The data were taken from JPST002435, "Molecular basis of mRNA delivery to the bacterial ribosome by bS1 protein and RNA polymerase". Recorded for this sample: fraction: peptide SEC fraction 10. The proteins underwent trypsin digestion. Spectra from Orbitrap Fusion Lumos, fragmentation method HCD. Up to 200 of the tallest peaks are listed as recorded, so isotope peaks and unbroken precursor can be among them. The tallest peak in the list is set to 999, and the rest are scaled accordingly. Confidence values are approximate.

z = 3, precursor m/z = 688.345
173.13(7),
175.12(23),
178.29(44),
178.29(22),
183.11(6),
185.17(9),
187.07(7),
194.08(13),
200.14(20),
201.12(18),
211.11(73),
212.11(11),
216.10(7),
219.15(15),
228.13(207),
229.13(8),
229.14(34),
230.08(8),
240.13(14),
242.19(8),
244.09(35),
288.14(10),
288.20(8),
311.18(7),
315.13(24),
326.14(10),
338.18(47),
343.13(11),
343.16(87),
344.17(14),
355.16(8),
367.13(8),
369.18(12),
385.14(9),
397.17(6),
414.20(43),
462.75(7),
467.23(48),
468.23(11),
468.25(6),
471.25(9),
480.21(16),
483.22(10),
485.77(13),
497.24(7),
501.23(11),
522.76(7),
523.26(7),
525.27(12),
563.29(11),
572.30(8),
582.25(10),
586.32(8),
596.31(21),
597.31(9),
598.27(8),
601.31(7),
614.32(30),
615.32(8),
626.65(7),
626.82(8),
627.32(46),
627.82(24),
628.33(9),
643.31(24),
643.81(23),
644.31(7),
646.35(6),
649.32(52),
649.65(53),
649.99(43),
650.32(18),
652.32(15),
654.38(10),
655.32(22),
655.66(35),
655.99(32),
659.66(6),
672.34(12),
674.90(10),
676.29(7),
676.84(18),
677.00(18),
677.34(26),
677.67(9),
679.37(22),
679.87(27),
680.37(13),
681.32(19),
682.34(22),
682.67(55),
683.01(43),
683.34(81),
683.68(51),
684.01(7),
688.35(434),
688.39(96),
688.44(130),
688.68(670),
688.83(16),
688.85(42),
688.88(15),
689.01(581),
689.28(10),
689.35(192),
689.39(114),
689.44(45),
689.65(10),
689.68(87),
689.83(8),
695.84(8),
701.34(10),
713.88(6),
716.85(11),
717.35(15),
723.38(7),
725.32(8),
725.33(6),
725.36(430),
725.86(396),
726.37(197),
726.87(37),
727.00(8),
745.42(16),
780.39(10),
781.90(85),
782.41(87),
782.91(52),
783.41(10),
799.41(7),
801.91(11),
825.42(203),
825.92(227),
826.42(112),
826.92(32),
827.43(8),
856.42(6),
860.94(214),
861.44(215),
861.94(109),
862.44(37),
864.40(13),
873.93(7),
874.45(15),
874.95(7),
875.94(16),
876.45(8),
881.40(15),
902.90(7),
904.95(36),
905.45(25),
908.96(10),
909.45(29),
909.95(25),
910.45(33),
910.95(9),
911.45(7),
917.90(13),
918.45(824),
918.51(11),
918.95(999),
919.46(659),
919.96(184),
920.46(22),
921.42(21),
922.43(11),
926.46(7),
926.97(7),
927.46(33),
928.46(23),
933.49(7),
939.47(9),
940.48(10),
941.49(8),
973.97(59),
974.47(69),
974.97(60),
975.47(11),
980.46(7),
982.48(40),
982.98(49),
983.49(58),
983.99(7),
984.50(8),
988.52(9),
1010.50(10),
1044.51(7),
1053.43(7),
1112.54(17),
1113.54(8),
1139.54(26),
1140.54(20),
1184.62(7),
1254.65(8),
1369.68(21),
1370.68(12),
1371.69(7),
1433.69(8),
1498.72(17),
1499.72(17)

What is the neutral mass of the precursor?
Mass (neutral) 2062.013 Da, computed as (m/z − 1.00728) × 3.

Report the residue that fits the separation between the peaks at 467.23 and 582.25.
The difference is 115.02, which corresponds to aspartate (D), residue mass 115.03.

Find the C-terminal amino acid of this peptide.
R = arginine.

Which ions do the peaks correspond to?
173.13 is int(SL-CO); 175.12 is y1; 183.11 is int(SL-H2O); 187.07 is int(DA); 200.14 is a2; 201.12 is int(SL); 211.11 is b2-NH3; 212.11 is b2-NH3+i; 216.10 is int(QD-CO); 228.13 is b2; 229.14 is b2+i; 244.09 is int(QD); 311.18 is int(PGR); 315.13 is int(QDA); 326.14 is b3-NH3; 338.18 is y2; 343.16 is b3; 344.17 is b3+i; 397.17 is b4-NH3; 414.20 is b4; 462.75 is b9(2+); 467.23 is y3; 468.23 is y3+i; 483.22 is b5-H2O; 501.23 is b5; 523.26 is int(PGRPD); 582.25 is y4; 586.32 is a6; 596.31 is b6-H2O; 597.31 is b6-H2O+i; 614.32 is b6; 615.32 is b6+i; 655.32 is y17(3+); 655.66 is y17(3+)+i; 655.99 is y17(3+)+2i; 676.84 is y11(2+); 677.34 is y11(2+)+i; 681.32 is y5; 682.34 is prec-H2O(3+); 682.67 is prec-NH3(3+); 683.01 is prec-NH3(3+)+i; 683.34 is b13-NH3(2+); 688.35 is prec(3+); 688.68 is prec(3+)+i; 716.85 is y12-NH3(2+); 717.35 is y12-NH3(2+)+i; 725.36 is y12(2+); 725.86 is y12(2+)+i; 726.37 is y12(2+)+2i; 726.87 is y12(2+)+3i; 780.39 is y6; 781.90 is y13(2+); 782.41 is y13(2+)+i; 782.91 is y13(2+)+2i; 783.41 is y13(2+)+3i; 825.42 is y14(2+); 825.92 is y14(2+)+i; 826.42 is y14(2+)+2i; 826.92 is y14(2+)+3i; 860.94 is y15(2+); 861.44 is y15(2+)+i; 861.94 is y15(2+)+2i; 862.44 is y15(2+)+3i; 909.45 is y7-H2O; 910.45 is y7-H2O+i; 911.45 is y7-H2O+2i; 918.45 is y16(2+); 918.95 is y16(2+)+i; 919.46 is y16(2+)+2i; 919.96 is y16(2+)+3i; 927.46 is y7; 928.46 is y7+i; 973.97 is y17-NH3(2+); 974.47 is y17-NH3(2+)+i; 974.97 is y17-NH3(2+)+2i; 975.47 is y17-NH3(2+)+3i; 982.48 is y17(2+); 982.98 is y17(2+)+i; 983.49 is y17(2+)+2i; 983.99 is y17(2+)+3i; 1139.54 is y9; 1140.54 is y9+i

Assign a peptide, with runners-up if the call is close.
1. VQDASLPGRPDFVVDEYR (0.99)